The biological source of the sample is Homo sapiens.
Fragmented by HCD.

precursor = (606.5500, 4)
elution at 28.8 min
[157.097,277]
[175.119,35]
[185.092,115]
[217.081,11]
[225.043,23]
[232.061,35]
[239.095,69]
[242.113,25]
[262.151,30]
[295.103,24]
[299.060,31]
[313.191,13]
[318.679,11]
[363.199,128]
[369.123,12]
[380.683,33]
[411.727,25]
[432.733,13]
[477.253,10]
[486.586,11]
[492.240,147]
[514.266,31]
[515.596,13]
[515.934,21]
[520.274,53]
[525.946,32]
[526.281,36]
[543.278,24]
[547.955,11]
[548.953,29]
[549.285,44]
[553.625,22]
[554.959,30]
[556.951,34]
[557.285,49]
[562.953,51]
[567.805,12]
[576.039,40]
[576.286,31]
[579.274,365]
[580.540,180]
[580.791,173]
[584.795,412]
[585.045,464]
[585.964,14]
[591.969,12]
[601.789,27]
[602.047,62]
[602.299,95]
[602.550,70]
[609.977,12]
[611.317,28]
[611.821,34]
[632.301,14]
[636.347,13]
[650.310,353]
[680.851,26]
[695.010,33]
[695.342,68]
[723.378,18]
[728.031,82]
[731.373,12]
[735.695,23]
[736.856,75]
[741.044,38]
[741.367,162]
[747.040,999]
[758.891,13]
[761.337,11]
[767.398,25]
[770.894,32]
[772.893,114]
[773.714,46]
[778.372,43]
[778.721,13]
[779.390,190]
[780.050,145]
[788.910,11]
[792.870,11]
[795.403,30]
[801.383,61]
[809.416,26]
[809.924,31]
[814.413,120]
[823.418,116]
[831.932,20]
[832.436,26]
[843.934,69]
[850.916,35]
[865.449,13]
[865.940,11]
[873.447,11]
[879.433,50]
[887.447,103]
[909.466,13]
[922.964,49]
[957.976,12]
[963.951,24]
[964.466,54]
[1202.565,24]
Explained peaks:
747.040 y20^3+
585.045 y21^4+ isotope
584.795 y21^4+
579.274 y5
650.310 y6
157.097 a2
779.390 y21^3+
492.240 y4
363.199 y3
814.413 b15-H2O^2+
823.418 b15^2+
185.092 b2
772.893 b14^2+
887.447 b16^2+
602.299 parent-NH3^4+
728.031 y19^3+
736.856 y13^2+
602.550 parent-NH3^4+ isotope
695.342 y18^3+ isotope
602.047 parent-H2O^4+
801.383 y14^2+
922.964 b17^2+
549.285 b15^3+
778.372 y7
850.916 y15^2+
175.119 y1
611.821 b11^2+ isotope
695.010 y18^3+
380.683 y7-H2O^2+
262.151 y2
611.317 b11^2+
601.789 y11^2+
411.727 b8^2+
242.113 b3
1202.565 y11
515.934 b14^3+ isotope
723.378 b7
632.301 y6-H2O
636.347 int(PGVRPE)
515.596 b14^3+
591.969 b16^3+
957.976 b18-NH3^2+
761.337 y7-NH3
792.870 y14-NH3^2+
217.081 int(SE)
Interpretation: SPGVRPEVENRPPETQASETSR 0.90
Mods: none
Elemental formula: C99H163N33O38
Theoretical neutral mass: 2422.1837 Da
Mass error: -5.3 ppm
Matched intensity: 71%
From protein: Calcium/calmodulin-dependent protein kinase type 1G (CAMK1G, Q96NX5)
Species: Homo sapiens
Observed mass: 2422.171 Da
Residues the ladder does not order: R5-E7, N10-R11, P12-E14